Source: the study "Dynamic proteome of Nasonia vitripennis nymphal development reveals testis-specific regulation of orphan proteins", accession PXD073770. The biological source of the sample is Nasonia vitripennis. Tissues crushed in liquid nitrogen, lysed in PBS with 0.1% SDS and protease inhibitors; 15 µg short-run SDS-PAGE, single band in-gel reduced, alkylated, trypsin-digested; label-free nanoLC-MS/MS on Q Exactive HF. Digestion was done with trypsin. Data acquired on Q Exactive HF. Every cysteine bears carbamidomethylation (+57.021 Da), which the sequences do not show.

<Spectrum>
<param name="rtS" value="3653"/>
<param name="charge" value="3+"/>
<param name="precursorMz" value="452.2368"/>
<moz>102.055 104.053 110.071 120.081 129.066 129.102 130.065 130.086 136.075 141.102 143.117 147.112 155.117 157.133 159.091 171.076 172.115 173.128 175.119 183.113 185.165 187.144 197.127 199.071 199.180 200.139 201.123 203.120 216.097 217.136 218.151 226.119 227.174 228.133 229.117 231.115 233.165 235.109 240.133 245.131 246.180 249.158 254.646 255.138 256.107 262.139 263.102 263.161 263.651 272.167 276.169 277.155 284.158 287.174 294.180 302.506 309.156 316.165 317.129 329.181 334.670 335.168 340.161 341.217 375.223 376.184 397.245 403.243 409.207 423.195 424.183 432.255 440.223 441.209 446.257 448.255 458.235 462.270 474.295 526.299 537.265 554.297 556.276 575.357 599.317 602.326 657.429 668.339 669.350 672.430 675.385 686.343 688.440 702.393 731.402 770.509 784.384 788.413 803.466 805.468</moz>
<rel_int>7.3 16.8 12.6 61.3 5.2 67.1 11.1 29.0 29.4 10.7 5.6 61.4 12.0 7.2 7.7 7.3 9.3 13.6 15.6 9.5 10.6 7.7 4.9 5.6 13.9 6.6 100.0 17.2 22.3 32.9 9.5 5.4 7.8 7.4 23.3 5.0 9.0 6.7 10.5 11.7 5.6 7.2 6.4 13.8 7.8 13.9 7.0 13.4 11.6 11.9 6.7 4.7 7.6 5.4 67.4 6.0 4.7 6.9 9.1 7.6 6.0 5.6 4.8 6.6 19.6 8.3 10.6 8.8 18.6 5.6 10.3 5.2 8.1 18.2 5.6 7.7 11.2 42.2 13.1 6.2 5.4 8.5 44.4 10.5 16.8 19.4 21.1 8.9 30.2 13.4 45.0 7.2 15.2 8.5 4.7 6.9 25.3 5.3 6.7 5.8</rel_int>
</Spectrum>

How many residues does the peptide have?
Length: 11 residues.

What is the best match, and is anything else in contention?
- QKSNIDIFDFK, probability 0.99

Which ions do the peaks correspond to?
{"y(2)": 294.180, "y(1)-H2O": 129.102, "y(1)": 147.112, "b(2)-H2O++": 120.081, "y(4)": 556.276, "y(5)": 669.350, "y(1)-NH3": 130.086, "y(6)": 784.384, "y(3)": 409.207, "b(4)-NH3": 441.209, "b(4)": 458.235, "b(2)-NH3": 240.133, "b(6)-H2O": 668.339, "b(5)-NH3": 554.297, "int(DIF)": 376.184, "b(4)-H2O": 440.223, "b(6)": 686.343, "y(2)-H2O": 276.169, "b(6)-H2O++": 334.670, "b(6)-NH3++": 335.168, "y(2)-NH3": 277.155}
Apparently also in the isolation window: TNLLPFAK (2+), giving b(2) 216.097, y(2) 218.151, b(3) 329.181, y(4) 462.270, y(5) 575.357, y(6) 688.440